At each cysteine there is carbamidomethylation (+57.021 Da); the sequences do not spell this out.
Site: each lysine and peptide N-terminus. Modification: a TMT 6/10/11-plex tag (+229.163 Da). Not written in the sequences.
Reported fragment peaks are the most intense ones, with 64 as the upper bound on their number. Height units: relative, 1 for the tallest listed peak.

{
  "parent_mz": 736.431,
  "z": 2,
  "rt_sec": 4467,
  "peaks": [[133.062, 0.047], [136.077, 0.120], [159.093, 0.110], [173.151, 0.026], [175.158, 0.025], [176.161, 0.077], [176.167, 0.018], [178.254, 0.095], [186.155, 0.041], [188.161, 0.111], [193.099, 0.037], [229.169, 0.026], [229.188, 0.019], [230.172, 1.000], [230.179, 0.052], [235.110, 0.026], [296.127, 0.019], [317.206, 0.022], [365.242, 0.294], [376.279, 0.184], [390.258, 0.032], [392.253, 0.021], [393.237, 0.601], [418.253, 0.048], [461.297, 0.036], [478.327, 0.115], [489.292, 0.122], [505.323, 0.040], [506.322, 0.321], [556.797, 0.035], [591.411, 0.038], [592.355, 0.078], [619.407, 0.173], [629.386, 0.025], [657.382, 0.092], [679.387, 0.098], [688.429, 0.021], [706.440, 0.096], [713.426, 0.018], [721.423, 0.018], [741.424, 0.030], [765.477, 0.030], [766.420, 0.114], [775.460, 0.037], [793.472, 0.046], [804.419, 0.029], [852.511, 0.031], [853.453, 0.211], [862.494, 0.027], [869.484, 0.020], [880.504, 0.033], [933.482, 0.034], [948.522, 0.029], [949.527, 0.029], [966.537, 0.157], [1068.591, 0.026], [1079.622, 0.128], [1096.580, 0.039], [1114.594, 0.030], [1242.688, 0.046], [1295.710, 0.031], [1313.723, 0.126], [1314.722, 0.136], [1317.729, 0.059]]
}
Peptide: YILSSSSEK (99%)
Calculated monoisotopic mass: 1470.8336 Da | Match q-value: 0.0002 | From protein: Uncharacterized protein (Dhaf_0742, B8FW20) | Position in protein: 72-80 | Species: Desulfitobacterium hafniense | Precursor neutral mass: 1470.847 Da
Peak annotations:
376.279,y1
505.323,y2
592.355,y3
679.387,y4
766.420,y5
853.453,y6
966.537,y7
1079.622,y8
393.237,b1
506.322,b2
619.407,b3
706.440,b4
793.472,b5
880.504,b6
1096.580,b8
948.522,y7-H2O
688.429,b4-H2O
775.460,b5-H2O
862.494,b6-H2O
949.527,b7-H2O
365.242,a1
478.327,a2
591.411,a3
765.477,a5
852.511,a6
1068.591,a8
136.077,immonium Y
230.172,tag ion

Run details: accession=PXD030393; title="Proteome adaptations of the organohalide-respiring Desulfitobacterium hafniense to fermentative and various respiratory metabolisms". The biological source of the sample is Desulfitobacterium hafniense DCB-2. Experimental condition: strain: DCB-2; material: cells; extract: OFF-Gel peptide fraction; fraction: 07. Protease used: trypsin. These are HCD spectra acquired on Orbitrap Fusion Lumos.